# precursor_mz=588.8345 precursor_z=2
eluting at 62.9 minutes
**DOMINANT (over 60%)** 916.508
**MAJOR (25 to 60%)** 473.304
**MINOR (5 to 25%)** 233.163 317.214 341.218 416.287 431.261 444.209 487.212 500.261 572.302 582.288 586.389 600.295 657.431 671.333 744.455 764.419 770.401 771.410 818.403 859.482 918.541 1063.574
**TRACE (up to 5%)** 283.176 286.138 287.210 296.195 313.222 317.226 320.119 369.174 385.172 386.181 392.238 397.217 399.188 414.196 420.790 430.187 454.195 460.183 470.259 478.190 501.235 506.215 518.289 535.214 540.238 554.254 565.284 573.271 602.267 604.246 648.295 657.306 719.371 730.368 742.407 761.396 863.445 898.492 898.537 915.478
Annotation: [(317.214, "y3"), (416.287, "y4"), (473.304, "y5"), (586.389, "y6"), (657.431, "y7"), (744.455, "y8"), (859.482, "y9"), (916.508, "y10"), (1063.574, "y11"), (761.396, "b8"), (898.492, "y10-H2O"), (573.271, "b6-H2O"), (233.163, "a2"), (341.218, "int ALGV")]
Match: LFGDSALGVAVK, probability 99%
PTMs: none
Molecular formula: C54H89N13O16
Calculated mass: 1175.6550 Da
Bond coverage: 9 of 11
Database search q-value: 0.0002
Order not shown by the fragments: A10-K12

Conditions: Protease for the digest: trypsin. MS instrument: timsTOF Pro.